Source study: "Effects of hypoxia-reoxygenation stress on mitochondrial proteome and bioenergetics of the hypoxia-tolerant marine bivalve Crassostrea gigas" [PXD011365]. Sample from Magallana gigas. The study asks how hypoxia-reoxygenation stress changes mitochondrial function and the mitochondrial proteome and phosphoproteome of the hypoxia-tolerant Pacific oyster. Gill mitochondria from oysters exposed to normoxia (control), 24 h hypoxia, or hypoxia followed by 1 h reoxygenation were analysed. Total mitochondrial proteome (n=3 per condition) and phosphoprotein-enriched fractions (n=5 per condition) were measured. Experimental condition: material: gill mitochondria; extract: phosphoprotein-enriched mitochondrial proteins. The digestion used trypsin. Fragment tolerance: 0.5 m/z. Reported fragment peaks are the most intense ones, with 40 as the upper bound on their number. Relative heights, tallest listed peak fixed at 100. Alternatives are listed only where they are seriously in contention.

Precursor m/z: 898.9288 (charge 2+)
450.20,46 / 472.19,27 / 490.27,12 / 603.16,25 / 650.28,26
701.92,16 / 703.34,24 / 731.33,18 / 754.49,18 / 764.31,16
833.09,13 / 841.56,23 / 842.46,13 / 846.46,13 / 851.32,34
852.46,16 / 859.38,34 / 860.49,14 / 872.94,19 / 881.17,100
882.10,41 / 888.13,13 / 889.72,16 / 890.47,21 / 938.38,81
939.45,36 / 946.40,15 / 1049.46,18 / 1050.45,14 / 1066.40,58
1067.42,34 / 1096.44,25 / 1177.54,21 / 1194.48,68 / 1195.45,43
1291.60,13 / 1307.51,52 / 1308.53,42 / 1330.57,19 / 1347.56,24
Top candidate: DSSSILQQSSNSLSTDK (prob. 0.99)
PTMs: none; Formula: C71H121N21O33; Calculated monoisotopic mass: 1795.8436 Da; Mass error: -0.3 ppm; Matched intensity: 77%; Backbone bonds with an ion: 10 of 16; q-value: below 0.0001; Neutral mass: 1795.843 Da; Residues the ladder does not order: S4-I5, S12-L13, S14-K17
Peak assignments:
450.20,46 y4 / 472.19,27 b5-18 / 490.27,12 b5 / 603.16,25 b6 / 650.28,26 y6
701.92,16 y13-18(2+) / 703.34,24 a7 / 731.33,18 b7 / 754.49,18 y14(2+) / 764.31,16 y7
833.09,13 n/a / 841.56,23 y16(2+) / 842.46,13 n/a / 846.46,13 n/a / 851.32,34 y8
852.46,16 y8 13C / 859.38,34 b8 / 860.49,14 b8 13C / 872.94,19 n/a / 881.17,100 n/a
882.10,41 n/a / 888.13,13 n/a / 889.72,16 prec-18(2+) / 890.47,21 n/a / 938.38,81 y9
939.45,36 y9 13C / 946.40,15 b9 / 1049.46,18 y10-17 / 1050.45,14 y10-17 13C / 1066.40,58 y10
1067.42,34 y10 13C / 1096.44,25 n/a / 1177.54,21 y11-17 / 1194.48,68 y11 / 1195.45,43 y11 13C
1291.60,13 n/a / 1307.51,52 y12 / 1308.53,42 y12 13C / 1330.57,19 b13-17 / 1347.56,24 b13